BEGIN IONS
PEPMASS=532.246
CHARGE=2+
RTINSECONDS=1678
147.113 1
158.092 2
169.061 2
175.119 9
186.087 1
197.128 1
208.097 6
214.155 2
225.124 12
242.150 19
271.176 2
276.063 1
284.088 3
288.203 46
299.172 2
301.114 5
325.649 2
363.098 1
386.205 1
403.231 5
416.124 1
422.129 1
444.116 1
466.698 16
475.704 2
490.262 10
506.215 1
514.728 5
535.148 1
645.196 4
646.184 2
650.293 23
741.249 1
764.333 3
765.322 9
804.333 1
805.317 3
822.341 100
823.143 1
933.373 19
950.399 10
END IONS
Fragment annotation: y1 +R (175.119) | y2 +L (288.203) | y3 +D (403.231) | y4 +S (490.262) | y5 +C(cam) (650.293) | y5^2 (325.649) | y6 +D (765.322) | y7 +G (822.341) | y8 +Q (950.399) | y8^2 (475.704) | b2 +LQ (242.150) | b3 +G (299.172) | y1-NH3 (158.092) | y3-NH3 (386.205) | y7-H2O (804.333) | y7-NH3 (805.317) | y8-NH3 (933.373) | y8-H2O^2 (466.698) | b2-NH3 (225.124) | a2 (214.155) | a3 (271.176) | internal QG (186.087) | internal DC(cam) (276.063) | internal QGD (301.114) | internal DC(cam)S (363.098)
Top candidate: LQGDC(cam)SDLR
Conf.: confident, 99%
Bond coverage: 8 of 8 | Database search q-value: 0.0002 | Protein: von Willebrand factor (Vwf, Q8CIZ8) | Position in protein: 555-563

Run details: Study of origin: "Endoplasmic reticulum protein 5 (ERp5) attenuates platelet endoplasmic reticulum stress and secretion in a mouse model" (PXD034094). Derived from Mus musculus. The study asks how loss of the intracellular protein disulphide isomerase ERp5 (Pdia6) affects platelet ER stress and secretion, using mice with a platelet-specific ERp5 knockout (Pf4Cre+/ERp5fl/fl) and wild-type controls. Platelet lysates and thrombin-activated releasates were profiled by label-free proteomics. Recorded for this sample: genotype: wild type; material: platelet releasate; treatment: thrombin 0.5 U/ml; time: 5 min; sex: male. Proteins were cut into peptides with trypsin. Precursors were fragmented using HCD; instrument: Q Exactive HF.